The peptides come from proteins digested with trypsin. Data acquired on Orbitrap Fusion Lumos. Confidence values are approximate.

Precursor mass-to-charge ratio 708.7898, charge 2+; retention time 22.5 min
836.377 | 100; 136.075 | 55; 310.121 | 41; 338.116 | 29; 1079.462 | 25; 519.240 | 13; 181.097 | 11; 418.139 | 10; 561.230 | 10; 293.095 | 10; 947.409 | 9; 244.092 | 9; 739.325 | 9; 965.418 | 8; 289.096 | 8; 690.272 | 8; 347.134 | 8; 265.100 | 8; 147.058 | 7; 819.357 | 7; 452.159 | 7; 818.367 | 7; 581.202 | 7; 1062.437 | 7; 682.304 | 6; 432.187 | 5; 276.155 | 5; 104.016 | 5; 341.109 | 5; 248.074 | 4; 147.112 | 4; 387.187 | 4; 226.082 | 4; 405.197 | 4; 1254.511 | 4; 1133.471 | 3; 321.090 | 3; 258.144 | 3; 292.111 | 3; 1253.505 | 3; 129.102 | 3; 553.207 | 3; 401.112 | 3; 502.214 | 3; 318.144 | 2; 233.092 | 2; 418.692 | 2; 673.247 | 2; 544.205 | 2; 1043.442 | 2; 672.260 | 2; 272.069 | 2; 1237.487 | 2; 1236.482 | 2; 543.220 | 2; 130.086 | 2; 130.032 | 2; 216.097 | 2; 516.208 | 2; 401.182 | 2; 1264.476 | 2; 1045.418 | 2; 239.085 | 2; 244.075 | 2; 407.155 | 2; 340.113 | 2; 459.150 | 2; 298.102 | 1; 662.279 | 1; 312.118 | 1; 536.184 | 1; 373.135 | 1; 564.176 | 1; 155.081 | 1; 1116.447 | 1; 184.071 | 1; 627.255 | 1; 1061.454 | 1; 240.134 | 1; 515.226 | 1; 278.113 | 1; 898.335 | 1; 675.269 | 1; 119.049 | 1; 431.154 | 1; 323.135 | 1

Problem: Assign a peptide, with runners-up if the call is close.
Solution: YC[+71.0371]NEPGYNEEK (90%)

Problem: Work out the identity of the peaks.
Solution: 147.112 = y1, 276.155 = y2, 405.197 = y3, 519.240 = y4, 682.304 = y5, 739.325 = y6, 836.377 = y7, 418.692 = y7(2+), 965.418 = y8, 1079.462 = y9, 1253.505 = y10, 627.255 = y10(2+), 338.116 = b2, 452.159 = b3, 581.202 = b4, 898.335 = b7, 129.102 = y1-H2O, 130.086 = y1-NH3, 258.144 = y2-H2O, 387.187 = y3-H2O, 502.214 = y4-NH3, 818.367 = y7-H2O, 819.357 = y7-NH3, 947.409 = y8-H2O, 1061.454 = y9-H2O, 1062.437 = y9-NH3, 1236.482 = y10-NH3, 564.176 = b4-NH3, 310.121 = a2, 553.207 = a4, 155.081 = PG internal, 216.097 = NE-CO internal, 226.082 = NE-H2O internal, 244.092 = NE internal, 278.113 = YN internal, 289.096 = C[+71.0371]N internal, 318.144 = PGY internal, 373.135 = NEE internal, 407.155 = YNE internal, 418.139 = C[+71.0371]NE internal, 432.187 = PGYN internal, 561.230 = PGYNE internal, 690.272 = PGYNEE internal, 136.075 = imm Y, 1237.487 = y10-NH3 M+1, 1254.511 = y10 M+1

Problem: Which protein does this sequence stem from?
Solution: Peptidase M6 (CUB97_03000, A0A2M8M7Z6), residues 178 to 188; the same sequence is also encoded elsewhere (other genes: 5).